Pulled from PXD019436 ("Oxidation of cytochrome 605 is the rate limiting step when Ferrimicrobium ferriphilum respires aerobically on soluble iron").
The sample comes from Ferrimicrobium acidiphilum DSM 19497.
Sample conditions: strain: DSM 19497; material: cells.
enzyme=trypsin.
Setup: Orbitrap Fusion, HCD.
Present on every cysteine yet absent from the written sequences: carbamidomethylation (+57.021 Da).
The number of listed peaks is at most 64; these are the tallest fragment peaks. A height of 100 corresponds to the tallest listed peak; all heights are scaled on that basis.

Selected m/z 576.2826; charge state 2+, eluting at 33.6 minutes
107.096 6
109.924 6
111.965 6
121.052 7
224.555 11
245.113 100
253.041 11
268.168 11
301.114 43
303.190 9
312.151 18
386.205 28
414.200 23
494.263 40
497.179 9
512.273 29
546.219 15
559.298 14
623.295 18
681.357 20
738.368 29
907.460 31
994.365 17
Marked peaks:
m/z 245.113: y_2 +PE
m/z 512.273: y_5 +PGI
m/z 738.368: y_7 +PE
m/z 301.114: b_3 +GEN
m/z 414.200: b_4 +I
m/z 907.460: b_9
m/z 494.263: y_5-H2O
m/z 386.205: a_4
m/z 268.168: internal PGI
Proposed peptide: GENIPEPGIPE, 0.80 or none of these, 0.20
Precursor neutral mass: 1150.551 Da